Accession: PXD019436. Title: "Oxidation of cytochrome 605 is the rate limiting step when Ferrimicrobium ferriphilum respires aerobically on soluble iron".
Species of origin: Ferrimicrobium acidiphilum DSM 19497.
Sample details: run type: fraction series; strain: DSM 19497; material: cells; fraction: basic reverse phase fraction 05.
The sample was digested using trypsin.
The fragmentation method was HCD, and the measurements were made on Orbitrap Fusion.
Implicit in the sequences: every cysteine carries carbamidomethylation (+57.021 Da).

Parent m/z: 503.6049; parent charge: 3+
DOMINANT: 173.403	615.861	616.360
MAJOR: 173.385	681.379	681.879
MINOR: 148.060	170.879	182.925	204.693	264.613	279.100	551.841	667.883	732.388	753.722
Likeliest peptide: RRPAKPQAPVEME
Confidence in the match: about even
Neutral mass: 1507.793 Da
What each peak is: 148.060 [y1], 279.100 [y2], 615.861 [b11++], 681.379 [b12++], 616.360 [b11++ isotope], 681.879 [b12++ isotope]